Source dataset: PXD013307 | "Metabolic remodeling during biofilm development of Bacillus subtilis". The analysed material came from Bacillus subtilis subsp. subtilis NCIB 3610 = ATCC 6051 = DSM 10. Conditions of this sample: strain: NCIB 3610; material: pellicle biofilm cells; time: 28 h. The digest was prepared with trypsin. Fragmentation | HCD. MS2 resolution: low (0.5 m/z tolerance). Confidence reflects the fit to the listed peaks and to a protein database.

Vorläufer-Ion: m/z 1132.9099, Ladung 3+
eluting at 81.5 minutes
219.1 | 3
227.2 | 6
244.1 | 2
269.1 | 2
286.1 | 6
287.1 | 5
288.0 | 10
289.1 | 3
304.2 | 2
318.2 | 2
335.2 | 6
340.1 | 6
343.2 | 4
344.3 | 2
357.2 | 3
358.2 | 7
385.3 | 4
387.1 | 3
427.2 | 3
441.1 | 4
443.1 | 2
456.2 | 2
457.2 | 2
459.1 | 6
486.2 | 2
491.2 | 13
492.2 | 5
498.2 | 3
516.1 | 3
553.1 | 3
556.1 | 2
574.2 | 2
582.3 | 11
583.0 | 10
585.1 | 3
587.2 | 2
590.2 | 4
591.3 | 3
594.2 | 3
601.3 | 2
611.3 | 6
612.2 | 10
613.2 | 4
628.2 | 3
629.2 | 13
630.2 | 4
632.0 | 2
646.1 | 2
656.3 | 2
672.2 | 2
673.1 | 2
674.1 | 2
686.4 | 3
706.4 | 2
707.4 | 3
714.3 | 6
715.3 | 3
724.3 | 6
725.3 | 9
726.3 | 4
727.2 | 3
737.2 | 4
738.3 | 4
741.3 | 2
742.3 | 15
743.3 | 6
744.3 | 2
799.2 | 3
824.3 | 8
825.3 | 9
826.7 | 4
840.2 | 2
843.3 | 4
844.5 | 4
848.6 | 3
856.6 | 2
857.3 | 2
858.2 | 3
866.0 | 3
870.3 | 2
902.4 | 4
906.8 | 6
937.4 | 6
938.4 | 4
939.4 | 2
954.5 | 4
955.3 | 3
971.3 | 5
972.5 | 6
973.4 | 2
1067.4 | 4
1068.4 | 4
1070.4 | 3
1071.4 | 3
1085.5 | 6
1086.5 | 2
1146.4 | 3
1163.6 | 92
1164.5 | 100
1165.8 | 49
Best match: ATNATGLITELDQVTDSVFASVPELSFVGVC[Carbamidomethyl]R
Confidence: firm, 99%
Modifications: carbamidomethylation on C31
Elemental formula: C148H238N38O51S
Theoretical neutral mass: 3395.6919 Da
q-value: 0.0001
From protein: Putative 2-hydroxyacid dehydrogenase YoaD (yoaD, O34815)
Protein positions: 58-89
Taxon: Bacillus subtilis
Assignments:
335.2 → y2
340.1 → b4-H2O
358.2 → b4
441.1 → b5-H2O
459.1 → b5
491.2 → y4
492.2 → y4 isotope
516.1 → b6
582.3 → y10++
590.2 → y5
611.3 → b7-H2O
612.2 → b7-NH3
613.2 → b7-NH3 isotope
629.2 → b7
630.2 → b7 isotope
724.3 → b8-H2O
725.3 → b8-NH3
726.3 → b8-NH3 isotope
737.2 → y6
742.3 → b8
743.3 → b8 isotope
824.3 → y7
825.3 → b9-H2O
843.3 → b9
937.4 → y8
938.4 → y8 isotope
972.5 → b10
973.4 → b10 isotope
1085.5 → b11
1086.5 → b11 isotope
1163.6 → y10
1165.8 → b23++